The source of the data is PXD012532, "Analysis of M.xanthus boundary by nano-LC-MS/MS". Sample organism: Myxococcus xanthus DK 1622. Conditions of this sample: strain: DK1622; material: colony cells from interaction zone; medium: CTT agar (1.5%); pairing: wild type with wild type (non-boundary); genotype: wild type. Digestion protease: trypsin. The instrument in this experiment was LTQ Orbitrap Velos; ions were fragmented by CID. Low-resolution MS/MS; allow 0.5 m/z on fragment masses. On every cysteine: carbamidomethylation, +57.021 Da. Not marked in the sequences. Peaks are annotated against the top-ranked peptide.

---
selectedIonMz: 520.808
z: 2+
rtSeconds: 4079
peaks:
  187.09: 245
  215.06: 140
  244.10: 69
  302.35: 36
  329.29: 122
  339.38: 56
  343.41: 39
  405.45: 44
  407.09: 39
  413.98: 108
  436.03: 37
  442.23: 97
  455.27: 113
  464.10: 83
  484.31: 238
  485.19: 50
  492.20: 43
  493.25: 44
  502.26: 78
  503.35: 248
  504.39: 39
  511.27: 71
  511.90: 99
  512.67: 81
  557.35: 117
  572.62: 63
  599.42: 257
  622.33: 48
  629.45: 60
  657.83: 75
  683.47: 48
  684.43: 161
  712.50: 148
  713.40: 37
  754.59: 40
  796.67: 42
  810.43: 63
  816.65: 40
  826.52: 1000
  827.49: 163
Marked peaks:
187.09 → a2
215.06 → b2
329.29 → b3
413.98 → y7^2
442.23 → b4
484.31 → y4
485.19 → y4+i
511.90 → p-18^2
557.35 → b5
599.42 → y5
712.50 → y6
713.40 → y6+i
826.52 → y7
827.49 → y7+i
ID: TINLDPIVR
Confidence in the match: 95%
Modifications: none
Theoretical neutral mass: 1039.6026 Da
Bonds covered: 4 of 8
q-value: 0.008
Residues whose order the peaks leave open: T1-I2, P6-R9